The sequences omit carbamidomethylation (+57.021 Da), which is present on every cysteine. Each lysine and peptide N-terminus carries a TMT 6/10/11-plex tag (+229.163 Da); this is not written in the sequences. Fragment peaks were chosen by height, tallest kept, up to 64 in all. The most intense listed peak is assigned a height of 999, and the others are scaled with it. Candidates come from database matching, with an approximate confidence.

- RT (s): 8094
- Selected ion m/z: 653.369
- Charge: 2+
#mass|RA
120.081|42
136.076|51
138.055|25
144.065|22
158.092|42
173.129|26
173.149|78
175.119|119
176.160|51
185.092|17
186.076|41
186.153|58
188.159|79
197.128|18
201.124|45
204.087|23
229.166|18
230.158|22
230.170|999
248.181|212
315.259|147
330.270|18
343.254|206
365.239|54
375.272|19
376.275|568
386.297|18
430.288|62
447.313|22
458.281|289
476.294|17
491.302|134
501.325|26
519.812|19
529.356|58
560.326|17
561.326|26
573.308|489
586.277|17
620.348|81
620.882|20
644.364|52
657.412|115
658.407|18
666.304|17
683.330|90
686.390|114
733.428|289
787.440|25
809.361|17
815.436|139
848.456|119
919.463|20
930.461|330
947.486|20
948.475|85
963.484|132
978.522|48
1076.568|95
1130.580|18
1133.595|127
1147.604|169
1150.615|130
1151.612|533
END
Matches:
1) IDDLEDK: very strong
Modifications: only the fixed ones | Molecular formula: C51[13C]8H98N10[15N]2O20 | Theoretical neutral mass: 1304.7229 Da | Share of listed intensity explained: 60% | Cleavages seen: 6 of 6 | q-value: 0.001 | From protein: Isoform 2 of Tropomyosin alpha-3 chain (TPM3, P06753-2) | Residues: 217-223 | Neutral mass: 1304.723 Da | Residues the ladder does not order: none
What each peak is: 376.275 y1; 491.302 y2; 620.348 y3; 733.428 y4; 848.456 y5; 963.484 y6; 343.254 b1; 458.281 b2; 573.308 b3; 686.390 b4; 815.436 b5; 930.461 b6; 315.259 a1; 430.288 a2; 787.440 a5; 644.364 precursor-H2O 2+; 230.170 cleaved tag

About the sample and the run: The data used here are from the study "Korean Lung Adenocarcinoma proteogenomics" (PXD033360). organism=Homo sapiens. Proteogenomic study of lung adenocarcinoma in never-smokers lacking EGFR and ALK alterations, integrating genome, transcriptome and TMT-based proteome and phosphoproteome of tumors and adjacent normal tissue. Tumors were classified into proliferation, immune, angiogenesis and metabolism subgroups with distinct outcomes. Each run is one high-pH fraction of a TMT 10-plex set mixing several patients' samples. Recorded for this sample: material: lung tissue; clinical group: never-smoker lung adenocarcinoma without EGFR or ALK alteration; extract: tryptic peptides, high-pH reversed-phase fraction, global proteome; fraction: 18. The protease used was trypsin. Instrument: Q Exactive (fragmentation by HCD).